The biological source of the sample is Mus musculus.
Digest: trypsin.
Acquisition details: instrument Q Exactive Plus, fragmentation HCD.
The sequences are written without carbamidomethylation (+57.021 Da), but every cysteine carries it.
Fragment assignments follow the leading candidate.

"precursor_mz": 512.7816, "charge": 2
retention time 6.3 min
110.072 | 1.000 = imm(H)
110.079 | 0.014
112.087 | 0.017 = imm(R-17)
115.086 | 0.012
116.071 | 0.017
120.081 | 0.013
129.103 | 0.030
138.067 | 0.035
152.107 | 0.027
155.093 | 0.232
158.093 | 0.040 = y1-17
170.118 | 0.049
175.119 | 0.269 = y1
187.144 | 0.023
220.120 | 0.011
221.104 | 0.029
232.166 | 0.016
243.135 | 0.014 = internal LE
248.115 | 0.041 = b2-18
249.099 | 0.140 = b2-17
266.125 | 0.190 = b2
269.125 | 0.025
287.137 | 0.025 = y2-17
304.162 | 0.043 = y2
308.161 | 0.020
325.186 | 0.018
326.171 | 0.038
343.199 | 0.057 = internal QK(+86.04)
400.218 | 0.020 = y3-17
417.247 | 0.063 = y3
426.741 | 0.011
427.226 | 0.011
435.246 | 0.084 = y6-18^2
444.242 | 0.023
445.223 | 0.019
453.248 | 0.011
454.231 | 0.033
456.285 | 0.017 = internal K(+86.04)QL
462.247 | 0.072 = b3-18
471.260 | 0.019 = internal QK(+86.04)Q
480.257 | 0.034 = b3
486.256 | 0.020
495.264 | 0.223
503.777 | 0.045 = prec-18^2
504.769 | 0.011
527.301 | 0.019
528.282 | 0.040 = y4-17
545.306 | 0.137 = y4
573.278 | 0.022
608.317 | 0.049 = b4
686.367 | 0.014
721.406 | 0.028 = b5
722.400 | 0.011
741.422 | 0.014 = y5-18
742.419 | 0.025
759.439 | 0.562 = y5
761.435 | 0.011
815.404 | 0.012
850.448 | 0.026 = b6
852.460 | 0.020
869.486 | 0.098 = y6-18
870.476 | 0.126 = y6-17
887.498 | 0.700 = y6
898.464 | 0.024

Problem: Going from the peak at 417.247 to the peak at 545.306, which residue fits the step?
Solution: The peaks are 128.059 apart, matching glutamine (Q) with residue mass 128.059.

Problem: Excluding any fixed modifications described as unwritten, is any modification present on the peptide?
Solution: Yes. What should be reported: hydroxyisobutyrylation on K3.

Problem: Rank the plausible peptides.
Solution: HQK(+86.04)QLER (confidence 90%)

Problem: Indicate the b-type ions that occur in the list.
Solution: b2, b3, b4, b5 and b6.

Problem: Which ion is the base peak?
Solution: Peak m/z 110.072 -> imm(H): the immonium ion of histidine.